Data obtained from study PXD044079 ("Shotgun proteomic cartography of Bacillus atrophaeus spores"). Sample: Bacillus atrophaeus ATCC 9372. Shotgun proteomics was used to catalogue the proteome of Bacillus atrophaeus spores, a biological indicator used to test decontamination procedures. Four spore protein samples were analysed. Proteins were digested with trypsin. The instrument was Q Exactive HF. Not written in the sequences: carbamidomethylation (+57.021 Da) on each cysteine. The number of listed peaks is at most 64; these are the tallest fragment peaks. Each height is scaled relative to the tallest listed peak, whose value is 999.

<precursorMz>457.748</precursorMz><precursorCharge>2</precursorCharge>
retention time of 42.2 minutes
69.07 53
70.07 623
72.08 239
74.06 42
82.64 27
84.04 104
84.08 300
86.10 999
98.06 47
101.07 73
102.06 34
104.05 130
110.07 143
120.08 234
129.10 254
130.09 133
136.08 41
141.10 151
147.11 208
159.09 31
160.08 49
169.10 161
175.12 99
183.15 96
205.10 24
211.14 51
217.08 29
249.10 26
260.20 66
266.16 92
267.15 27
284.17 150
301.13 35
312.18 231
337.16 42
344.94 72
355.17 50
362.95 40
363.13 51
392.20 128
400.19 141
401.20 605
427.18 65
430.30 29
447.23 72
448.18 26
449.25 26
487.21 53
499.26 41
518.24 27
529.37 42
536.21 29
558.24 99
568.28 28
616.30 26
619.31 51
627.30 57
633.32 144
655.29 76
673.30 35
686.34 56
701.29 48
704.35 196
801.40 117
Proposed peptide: IPAWYHK
Match confidence: 99%
Monoisotopic mass: 913.4810 Da | Bonds covered: 6 of 6 | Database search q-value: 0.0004 | Species: Bacillus atrophaeus | Precursor neutral mass: 913.481 Da
Matched peaks:
147.11: y1
284.17: y2
447.23: y3
633.32: y4
704.35: y5
801.40: y6
401.20: y6^2+
211.14: b2
129.10: y1-H2O
130.09: y1-NH3
266.16: y2-H2O
183.15: a2
141.10: int(PA-CO)
169.10: int(PA)
301.13: int(YH)
355.17: int(PAW)
487.21: int(WYH)
518.24: int(PAWY)
558.24: int(AWYH)
655.29: int(PAWYH)
70.07: imm. P
84.08: imm. K-NH3
86.10: imm. L/I
110.07: imm. H
136.08: imm. Y
159.09: imm. W